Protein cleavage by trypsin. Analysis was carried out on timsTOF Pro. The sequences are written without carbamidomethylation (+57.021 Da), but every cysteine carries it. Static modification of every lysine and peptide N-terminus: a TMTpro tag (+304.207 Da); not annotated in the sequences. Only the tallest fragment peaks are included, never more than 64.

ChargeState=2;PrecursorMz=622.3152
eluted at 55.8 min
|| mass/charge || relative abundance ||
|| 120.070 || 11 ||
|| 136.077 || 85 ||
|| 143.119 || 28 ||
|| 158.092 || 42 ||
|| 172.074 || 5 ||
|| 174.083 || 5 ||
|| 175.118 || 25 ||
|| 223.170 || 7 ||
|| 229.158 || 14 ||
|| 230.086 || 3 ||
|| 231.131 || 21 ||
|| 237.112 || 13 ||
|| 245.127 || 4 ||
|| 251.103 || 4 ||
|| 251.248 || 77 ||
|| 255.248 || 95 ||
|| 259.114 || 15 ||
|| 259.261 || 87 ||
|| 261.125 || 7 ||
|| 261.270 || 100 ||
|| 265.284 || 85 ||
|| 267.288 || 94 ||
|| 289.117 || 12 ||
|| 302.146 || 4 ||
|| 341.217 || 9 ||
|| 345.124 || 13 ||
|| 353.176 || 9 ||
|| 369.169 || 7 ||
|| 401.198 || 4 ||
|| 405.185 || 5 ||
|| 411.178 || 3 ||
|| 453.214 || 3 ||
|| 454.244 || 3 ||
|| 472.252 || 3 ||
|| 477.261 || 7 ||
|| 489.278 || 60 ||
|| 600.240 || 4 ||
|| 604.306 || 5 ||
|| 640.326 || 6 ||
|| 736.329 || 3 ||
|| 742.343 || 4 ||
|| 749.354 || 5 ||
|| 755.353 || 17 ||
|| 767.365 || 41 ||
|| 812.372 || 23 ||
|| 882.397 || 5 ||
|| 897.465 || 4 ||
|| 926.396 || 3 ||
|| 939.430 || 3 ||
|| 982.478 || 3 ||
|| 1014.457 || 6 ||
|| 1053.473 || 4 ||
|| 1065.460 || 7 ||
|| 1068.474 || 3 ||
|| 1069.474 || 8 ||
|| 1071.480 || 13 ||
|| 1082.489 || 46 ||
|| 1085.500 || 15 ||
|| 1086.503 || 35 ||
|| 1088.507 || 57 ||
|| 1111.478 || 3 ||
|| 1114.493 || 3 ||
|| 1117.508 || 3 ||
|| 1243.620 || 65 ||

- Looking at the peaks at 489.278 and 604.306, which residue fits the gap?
  The residue mass of aspartate (D) is 115.027, which matches the gap of 115.028.

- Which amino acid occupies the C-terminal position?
  That is arginine (R).

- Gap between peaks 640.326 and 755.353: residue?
  The step is 115.027; aspartate (D) has residue mass 115.027 and matches it.

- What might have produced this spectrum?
  GDYDGIGSR
Match probability: 0.99

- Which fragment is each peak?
    175.118 y1
  489.278 y5
  604.306 y6
  767.365 y7
  882.397 y8
  477.261 b2
  640.326 b3
  755.353 b4
  812.372 b5
  982.478 b7
  158.092 y1-NH3
  245.127 y2-NH3
  302.146 y3-NH3
  472.252 y5-NH3
  749.354 y7-H2O
  1243.620 p
  136.077 immonium Y

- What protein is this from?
  RNA helicase (Ddx3x, G3GSH5), residues 102 to 110; number of other genes with the same peptide: 1.